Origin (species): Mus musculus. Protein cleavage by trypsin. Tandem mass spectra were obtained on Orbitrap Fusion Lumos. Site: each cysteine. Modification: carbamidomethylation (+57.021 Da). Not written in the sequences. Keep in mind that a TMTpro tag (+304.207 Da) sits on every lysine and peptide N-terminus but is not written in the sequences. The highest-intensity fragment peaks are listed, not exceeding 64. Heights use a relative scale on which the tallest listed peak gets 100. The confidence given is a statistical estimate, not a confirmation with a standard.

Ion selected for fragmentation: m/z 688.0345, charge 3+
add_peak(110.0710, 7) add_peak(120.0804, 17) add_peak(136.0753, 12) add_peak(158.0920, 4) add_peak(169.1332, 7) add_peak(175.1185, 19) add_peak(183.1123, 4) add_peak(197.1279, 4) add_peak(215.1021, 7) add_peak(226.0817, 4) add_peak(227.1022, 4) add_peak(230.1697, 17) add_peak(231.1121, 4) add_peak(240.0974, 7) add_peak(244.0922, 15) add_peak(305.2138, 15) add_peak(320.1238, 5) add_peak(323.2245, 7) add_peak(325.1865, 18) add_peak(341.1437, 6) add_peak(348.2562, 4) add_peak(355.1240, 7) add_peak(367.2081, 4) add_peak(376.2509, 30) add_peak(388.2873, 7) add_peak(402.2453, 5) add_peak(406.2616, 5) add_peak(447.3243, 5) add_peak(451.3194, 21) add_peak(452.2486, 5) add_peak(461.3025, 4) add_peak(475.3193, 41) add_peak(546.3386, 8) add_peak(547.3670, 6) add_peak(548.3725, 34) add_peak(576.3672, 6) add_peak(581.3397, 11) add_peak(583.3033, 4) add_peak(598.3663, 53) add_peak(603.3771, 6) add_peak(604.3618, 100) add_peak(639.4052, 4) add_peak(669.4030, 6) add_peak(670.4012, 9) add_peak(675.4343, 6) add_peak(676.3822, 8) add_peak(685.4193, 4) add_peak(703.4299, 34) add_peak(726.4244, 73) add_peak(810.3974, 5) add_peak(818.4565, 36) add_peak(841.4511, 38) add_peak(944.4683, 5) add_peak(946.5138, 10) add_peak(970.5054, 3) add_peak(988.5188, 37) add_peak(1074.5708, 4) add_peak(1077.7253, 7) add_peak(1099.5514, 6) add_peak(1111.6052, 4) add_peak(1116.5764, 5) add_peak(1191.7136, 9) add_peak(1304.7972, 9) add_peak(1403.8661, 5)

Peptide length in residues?
A total of 16 residues.

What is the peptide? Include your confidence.
AVEVDQQFDGAPVQVR
Posterior probability: 99%

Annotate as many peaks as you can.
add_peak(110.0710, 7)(unknown) add_peak(120.0804, 17)(immonium F) add_peak(136.0753, 12)(unknown) add_peak(158.0920, 4)(y(1)-NH3) add_peak(169.1332, 7)(PV-CO internal) add_peak(175.1185, 19)(y(1)) add_peak(183.1123, 4)(unknown) add_peak(197.1279, 4)(PV internal) add_peak(215.1021, 7)(VD internal) add_peak(226.0817, 4)(unknown) add_peak(227.1022, 4)(unknown) add_peak(230.1697, 17)(unknown) add_peak(231.1121, 4)(unknown) add_peak(240.0974, 7)(unknown) add_peak(244.0922, 15)(DQ internal) add_peak(305.2138, 15)(whole tag) add_peak(320.1238, 5)(FDG internal) add_peak(323.2245, 7)(unknown) add_peak(325.1865, 18)(PVQ internal) add_peak(341.1437, 6)(DGAP internal) add_peak(348.2562, 4)(a(1)) add_peak(355.1240, 7)(unknown) add_peak(367.2081, 4)(unknown) add_peak(376.2509, 30)(b(1)) add_peak(388.2873, 7)(unknown) add_peak(402.2453, 5)(y(3)) add_peak(406.2616, 5)(unknown) add_peak(447.3243, 5)(a(2)) add_peak(451.3194, 21)(unknown) add_peak(452.2486, 5)(unknown) add_peak(461.3025, 4)(unknown) add_peak(475.3193, 41)(b(2)) add_peak(546.3386, 8)(unknown) add_peak(547.3670, 6)(unknown) add_peak(548.3725, 34)(unknown) add_peak(576.3672, 6)(a(3)) add_peak(581.3397, 11)(y(5)-NH3) add_peak(583.3033, 4)(unknown) add_peak(598.3663, 53)(y(5)) add_peak(603.3771, 6)(unknown) add_peak(604.3618, 100)(b(3)) add_peak(639.4052, 4)(unknown) add_peak(669.4030, 6)(y(6)) add_peak(670.4012, 9)(unknown) add_peak(675.4343, 6)(a(4)) add_peak(676.3822, 8)(unknown) add_peak(685.4193, 4)(b(4)-H2O) add_peak(703.4299, 34)(b(4)) add_peak(726.4244, 73)(y(7)) add_peak(810.3974, 5)(unknown) add_peak(818.4565, 36)(b(5)) add_peak(841.4511, 38)(y(8)) add_peak(944.4683, 5)(unknown) add_peak(946.5138, 10)(b(6)) add_peak(970.5054, 3)(y(9)-H2O) add_peak(988.5188, 37)(y(9)) add_peak(1074.5708, 4)(b(7)) add_peak(1077.7253, 7)(unknown) add_peak(1099.5514, 6)(y(10)-NH3) add_peak(1111.6052, 4)(unknown) add_peak(1116.5764, 5)(y(10)) add_peak(1191.7136, 9)(unknown) add_peak(1304.7972, 9)(unknown) add_peak(1403.8661, 5)(unknown)

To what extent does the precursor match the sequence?
Since the calculated m/z is 688.0345, the error works out to +0.1 ppm.

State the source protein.
Advillin (Avil, O88398), residues 460 to 475.

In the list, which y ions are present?
y1, y3, y5, y6, y7, y8, y9 and y10.